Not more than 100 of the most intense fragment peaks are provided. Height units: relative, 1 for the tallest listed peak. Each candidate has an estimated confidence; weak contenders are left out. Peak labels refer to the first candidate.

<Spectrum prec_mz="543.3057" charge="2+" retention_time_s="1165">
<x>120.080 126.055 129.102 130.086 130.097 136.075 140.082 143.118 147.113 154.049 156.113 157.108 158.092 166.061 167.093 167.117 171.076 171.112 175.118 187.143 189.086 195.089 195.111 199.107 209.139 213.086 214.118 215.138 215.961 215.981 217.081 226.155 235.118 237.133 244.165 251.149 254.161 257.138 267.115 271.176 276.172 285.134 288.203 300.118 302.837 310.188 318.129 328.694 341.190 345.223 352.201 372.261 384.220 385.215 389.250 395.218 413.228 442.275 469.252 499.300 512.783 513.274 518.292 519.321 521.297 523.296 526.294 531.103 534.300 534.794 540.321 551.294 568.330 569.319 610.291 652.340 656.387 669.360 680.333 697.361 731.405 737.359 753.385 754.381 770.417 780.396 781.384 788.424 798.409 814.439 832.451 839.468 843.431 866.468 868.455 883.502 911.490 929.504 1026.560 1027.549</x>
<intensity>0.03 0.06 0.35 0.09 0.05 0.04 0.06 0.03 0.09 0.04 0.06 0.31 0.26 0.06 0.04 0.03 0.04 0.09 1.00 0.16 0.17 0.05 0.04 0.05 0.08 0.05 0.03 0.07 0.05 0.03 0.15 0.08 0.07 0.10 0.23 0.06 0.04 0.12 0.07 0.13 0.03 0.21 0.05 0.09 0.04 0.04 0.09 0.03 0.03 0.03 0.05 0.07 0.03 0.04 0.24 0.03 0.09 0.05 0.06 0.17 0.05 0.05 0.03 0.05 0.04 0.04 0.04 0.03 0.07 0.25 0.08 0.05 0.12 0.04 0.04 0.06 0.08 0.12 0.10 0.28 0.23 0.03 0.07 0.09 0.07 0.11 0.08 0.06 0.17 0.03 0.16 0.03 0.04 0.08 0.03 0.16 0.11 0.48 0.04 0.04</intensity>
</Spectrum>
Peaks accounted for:
157.108 → y1-H2O
158.092 → y1-NH3
171.112 → internal PT-CO
175.118 → y1
187.143 → internal TL-CO
199.107 → internal PT
214.118 → internal GGV
215.138 → internal TL
237.133 → b2-NH3
254.161 → b2
271.176 → y2-NH3
288.203 → y2
389.250 → y3
469.252 → b5
518.292 → y4
534.300 → p-H2O^2+
534.794 → p-NH3^2+
551.294 → b6-NH3
680.333 → b7-NH3
697.361 → b7
731.405 → y7
770.417 → a8
780.396 → b8-H2O
781.384 → b8-NH3
798.409 → b8
814.439 → y8-H2O
832.451 → y8
883.502 → a9
911.490 → b9
929.504 → y9
Candidate peptides: {"RPTGGVETLR": "99%"}
PTMs: none; Elemental formula: C45H80N16O15; Monoisotopic mass: 1084.5989 Da; Explained intensity: 51%; Protein: Phosphoenolpyruvate carboxylase (ppc, B4F183); Residues: 703-712; Organism: Proteus mirabilis; Precursor neutral mass: 1084.597 Da
Looks chimeric with: SETIHFKPK [z=2] - y1 147.113, b2 217.081, y2 244.165, b3 318.129, y3 372.261, y5 656.387, b7 843.431

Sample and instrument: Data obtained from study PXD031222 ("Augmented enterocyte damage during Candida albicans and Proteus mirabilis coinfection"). The study covers Candida albicans and Proteus mirabilis HI4320. The proteins were cleaved with trypsin. Data were collected on Q Exactive HF.